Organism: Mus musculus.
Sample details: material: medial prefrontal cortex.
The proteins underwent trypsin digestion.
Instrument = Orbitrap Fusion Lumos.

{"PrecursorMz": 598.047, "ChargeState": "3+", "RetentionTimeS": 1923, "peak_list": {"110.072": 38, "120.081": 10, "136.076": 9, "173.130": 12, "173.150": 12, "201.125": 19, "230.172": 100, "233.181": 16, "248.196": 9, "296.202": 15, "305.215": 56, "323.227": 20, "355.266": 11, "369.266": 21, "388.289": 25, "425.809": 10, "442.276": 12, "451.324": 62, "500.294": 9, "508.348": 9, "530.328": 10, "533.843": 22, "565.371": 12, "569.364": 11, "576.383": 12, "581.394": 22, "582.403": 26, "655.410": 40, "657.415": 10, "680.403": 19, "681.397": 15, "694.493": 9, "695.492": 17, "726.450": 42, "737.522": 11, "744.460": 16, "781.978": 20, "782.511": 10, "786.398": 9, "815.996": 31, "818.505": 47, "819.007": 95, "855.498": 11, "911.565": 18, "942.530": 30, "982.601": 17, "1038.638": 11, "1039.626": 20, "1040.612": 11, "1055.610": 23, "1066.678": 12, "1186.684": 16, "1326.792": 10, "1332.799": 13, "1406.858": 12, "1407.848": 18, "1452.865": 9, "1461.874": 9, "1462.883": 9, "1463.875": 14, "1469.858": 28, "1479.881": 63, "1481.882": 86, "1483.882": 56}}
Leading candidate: [+304.2071]-K[+304.2071]LSEAGFK[+304.2071] (prob. 0.99)
Theoretical neutral mass: 1791.1076 Da | Share of listed intensity explained: 24% | Backbone bonds with an ion: 6 of 7 | Protein: WD repeat-containing protein 47 (Wdr47, Q8CGF6) | Residues: 181-188 | Organism: Mus musculus
Fragment ions: 451.324 y1, 305.215 whole tag, 726.450 y4, 655.410 y3, 942.530 y6, 1055.610 y7, 533.843 b4++, 369.266 b1++, 1066.678 b4, 737.522 b1, 855.498 y5, 569.364 b5++, 425.809 b2++, 120.081 F immonium